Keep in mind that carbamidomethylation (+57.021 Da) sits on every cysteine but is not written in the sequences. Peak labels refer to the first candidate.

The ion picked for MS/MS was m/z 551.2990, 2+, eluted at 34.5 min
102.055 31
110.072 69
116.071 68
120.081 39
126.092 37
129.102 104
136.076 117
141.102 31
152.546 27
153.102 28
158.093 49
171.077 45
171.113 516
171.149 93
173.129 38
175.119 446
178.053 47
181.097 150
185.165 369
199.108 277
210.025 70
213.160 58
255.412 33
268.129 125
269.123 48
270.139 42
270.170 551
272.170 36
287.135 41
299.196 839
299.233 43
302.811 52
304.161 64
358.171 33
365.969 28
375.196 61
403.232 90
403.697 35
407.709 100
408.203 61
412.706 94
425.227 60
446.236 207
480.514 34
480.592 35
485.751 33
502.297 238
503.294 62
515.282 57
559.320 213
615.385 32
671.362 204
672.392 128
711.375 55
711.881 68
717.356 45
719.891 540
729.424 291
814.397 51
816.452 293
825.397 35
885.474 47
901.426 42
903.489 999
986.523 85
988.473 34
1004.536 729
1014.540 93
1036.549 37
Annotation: 175.119 y1+ +R; 304.161 y2+ +E; 375.196 y3+ +A; 446.236 y4+ +A; 559.320 y5+ +L; 729.424 y7+ +GL; 816.452 y8+ +S; 903.489 y9+ +S; 1004.536 y10+ +T; 199.108 b2+ +PT; 158.093 y1-NH3+; 287.135 y2-NH3+; 358.171 y3-NH3+; 885.474 y9-H2O+; 986.523 y10-H2O+; 181.097 b2-H2O+; 268.129 b3-H2O+; 171.113 a2+; 102.055 E immonium
Shortlist: {"PTSSGLLAAER": "confident, 99%"}
Theoretical neutral mass: 1100.5826 Da | Intensity explained: 47% | Bond coverage: 9 of 10 | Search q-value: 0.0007 | Observed mass: 1100.583 Da | Termini: one end was not made by the enzyme

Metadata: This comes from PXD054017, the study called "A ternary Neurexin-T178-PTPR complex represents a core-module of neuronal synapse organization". Species listed for the study: Mus musculus and Rattus norvegicus. The protease used was trypsin.